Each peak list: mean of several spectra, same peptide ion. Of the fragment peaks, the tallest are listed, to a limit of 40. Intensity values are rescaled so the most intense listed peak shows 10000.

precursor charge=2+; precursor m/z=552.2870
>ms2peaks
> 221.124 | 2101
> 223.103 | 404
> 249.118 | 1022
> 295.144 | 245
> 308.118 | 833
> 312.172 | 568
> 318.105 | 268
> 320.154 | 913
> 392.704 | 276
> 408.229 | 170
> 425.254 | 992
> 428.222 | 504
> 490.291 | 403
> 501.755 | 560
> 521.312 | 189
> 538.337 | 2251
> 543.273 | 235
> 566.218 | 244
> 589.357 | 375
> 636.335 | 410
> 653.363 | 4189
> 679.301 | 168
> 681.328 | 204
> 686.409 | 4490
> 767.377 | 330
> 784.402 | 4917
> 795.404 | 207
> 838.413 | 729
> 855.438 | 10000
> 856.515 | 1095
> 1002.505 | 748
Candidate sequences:
1. TFAMDLLHR - high
Formula: C49H78N14O13S; Calculated mass: 1102.5593 Da; Explained intensity: 80%; Cleavages seen: 7 of 8
Marked peaks: 221.124 (a2), 249.118 (b2), 295.144 (y2-NH3), 312.172 (y2), 318.105 (internal AMD), 320.154 (b3), 392.704 (y6++), 408.229 (y3-NH3), 425.254 (y3), 428.222 (y7++), 501.755 (y8++), 521.312 (y4-NH3), 538.337 (y4), 543.273 (precursor-H2O++), 566.218 (b5), 636.335 (y5-NH3), 653.363 (y5), 679.301 (b6), 767.377 (y6-NH3), 784.402 (y6), 838.413 (y7-NH3), 855.438 (y7), 1002.505 (y8)

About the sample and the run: Taxon: Zea mays. Frag. method: CID.